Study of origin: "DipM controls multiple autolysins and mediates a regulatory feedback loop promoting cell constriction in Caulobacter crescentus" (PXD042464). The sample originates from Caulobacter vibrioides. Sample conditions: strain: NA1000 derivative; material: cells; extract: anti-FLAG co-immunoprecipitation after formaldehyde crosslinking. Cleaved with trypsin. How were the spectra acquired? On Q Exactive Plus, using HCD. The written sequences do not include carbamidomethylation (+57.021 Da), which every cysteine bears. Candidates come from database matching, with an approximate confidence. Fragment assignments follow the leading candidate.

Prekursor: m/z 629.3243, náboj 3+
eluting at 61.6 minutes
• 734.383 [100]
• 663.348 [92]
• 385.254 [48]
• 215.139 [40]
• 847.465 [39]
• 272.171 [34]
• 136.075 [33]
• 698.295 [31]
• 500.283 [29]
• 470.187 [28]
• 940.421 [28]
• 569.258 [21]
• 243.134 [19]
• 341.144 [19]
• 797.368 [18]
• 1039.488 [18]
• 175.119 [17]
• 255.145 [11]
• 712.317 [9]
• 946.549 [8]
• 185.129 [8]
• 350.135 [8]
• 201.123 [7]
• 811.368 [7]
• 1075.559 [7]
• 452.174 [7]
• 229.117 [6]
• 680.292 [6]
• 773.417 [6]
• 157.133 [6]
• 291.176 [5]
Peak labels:
- immonium Y, 136.075
- int. LA-CO, 157.133
- y1, 175.119
- int. LA, 185.129
- int. EV-CO, 201.123
- a2, 215.139
- int. EV, 229.117
- b2, 243.134
- y2-NH3, 255.145
- y2, 272.171
- int. PDQ, 341.144
- int. AYD, 350.135
- y3, 385.254
- int. EPDQ, 470.187
- y4, 500.283
- int. PDQEV, 569.258
- y5, 663.348
- int. PDQEVE, 698.295
- b6, 712.317
- y6, 734.383
- b7, 811.368
- y7, 847.465
- b8, 940.421
- y8, 946.549
- b9, 1039.488
- y9, 1075.559
Peptide: IEPDQEVEVLAYDLPR
Est. probability: 99%
Calculated monoisotopic mass: 1884.9469 Da
Precursor mass error: +2.2 ppm
From protein: Oxidoreductase (CCNA_01178, A0A0H3C6N8)
Location: 60-75
Species: Caulobacter vibrioides
Neutral mass: 1884.951 Da
Order not fixed by the main ion series: I1-E2, P3-E6